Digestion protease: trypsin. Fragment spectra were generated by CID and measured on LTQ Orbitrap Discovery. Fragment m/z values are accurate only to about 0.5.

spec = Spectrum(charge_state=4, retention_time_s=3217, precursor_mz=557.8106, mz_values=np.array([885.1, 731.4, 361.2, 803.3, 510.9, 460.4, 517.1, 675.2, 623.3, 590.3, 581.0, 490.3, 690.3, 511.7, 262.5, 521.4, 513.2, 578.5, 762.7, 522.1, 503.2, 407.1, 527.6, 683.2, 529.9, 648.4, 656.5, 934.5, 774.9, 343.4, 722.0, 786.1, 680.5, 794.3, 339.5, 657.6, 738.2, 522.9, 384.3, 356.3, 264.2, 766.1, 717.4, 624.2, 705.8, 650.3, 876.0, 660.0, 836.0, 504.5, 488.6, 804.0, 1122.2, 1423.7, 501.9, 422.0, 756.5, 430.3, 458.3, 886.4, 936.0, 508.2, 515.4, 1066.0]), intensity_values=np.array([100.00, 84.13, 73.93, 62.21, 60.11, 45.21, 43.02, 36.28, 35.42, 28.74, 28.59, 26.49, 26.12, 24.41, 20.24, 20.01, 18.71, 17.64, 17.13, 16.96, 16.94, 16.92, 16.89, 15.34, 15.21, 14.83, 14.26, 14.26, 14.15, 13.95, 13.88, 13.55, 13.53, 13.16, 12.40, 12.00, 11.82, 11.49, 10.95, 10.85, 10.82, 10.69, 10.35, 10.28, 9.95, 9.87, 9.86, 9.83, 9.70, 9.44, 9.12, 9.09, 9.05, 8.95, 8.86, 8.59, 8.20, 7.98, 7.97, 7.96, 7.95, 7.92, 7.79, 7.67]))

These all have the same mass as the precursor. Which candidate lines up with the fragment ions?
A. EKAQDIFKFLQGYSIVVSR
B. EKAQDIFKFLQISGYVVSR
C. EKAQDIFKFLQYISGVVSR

Answer: B
Matches among the b and y ions: 16 for A, 21 for B and 18 for C.

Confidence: confident
Identified fragments:
- y(3), 361.2
- y(4), 460.4
- y(5), 623.3
- y(6), 680.5
- y(7)^2, 384.3
- y(13)^3, 515.4
- y(15)^2, 886.4
- b(6)^2, 343.4
- b(11)^2, 675.2
- b(12)^2, 731.4
- b(13)^2, 774.9
- b(13)^3, 517.1
- b(14)^2, 803.3
- b(15)^2, 885.1
- b(16)^2, 934.5
- b(13)-H2O^2, 766.1
- b(15)-H2O^2, 876.0
- y(5) isotope, 624.2